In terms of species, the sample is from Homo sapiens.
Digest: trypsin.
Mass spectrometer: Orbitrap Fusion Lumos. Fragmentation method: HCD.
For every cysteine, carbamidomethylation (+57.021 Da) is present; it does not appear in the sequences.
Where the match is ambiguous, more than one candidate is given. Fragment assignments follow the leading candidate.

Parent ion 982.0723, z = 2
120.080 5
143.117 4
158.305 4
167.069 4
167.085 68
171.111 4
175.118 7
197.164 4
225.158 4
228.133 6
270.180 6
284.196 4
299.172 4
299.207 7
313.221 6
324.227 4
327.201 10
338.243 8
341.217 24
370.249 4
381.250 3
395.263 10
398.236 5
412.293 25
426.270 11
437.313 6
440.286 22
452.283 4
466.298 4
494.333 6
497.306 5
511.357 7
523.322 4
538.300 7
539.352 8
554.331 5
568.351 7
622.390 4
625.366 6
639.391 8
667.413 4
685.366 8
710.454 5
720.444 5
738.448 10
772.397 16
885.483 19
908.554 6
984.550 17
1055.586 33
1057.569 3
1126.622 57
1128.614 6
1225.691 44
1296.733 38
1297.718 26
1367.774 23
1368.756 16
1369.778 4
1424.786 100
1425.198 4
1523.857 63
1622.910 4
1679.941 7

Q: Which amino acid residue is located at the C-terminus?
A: R, arginine.

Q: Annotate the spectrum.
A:
  175.118 y1 +R
  538.300 y4 +SLY
  685.366 y5 +F
  772.397 y6 +S
  885.483 y7 +L
  984.550 y8 +V
  1055.586 y9 +A
  1126.622 y10 +A
  1225.691 y11 +V
  1296.733 y12 +A
  1367.774 y13 +A
  1424.786 y14 +G
  1523.857 y15 +V
  1622.910 y16 +V
  1679.941 y17 +G
  171.111 b2 +GL
  284.196 b3 +L
  341.217 b4 +G
  440.286 b5 +V
  539.352 b6 +V
  667.413 b8 +GA
  738.448 b9 +A
  908.554 b11 +VA
  720.444 b9-H2O
  143.117 a2
  313.221 a4
  412.293 a5
  511.357 a6
  710.454 a9
  228.133 internal-VGA
  270.180 internal-LGV
  299.172 internal-VGAA
  327.201 internal-VVGA
  120.080 imm. F

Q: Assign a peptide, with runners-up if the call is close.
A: GLLGVVGAAVAAVLSFSLYR (0.99)

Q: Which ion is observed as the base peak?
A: You are looking at y14 at m/z 1424.786, which corresponds to the last 14 residues (GAAVAAVLSFSLYR), charge 1+.

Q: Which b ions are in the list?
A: b2, b3, b4, b5, b6, b8, b9 and b11.

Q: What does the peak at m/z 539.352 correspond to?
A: The identity of the m/z 539.352 peak is b6: the first 6 residues (GLLGVV), charge 1+.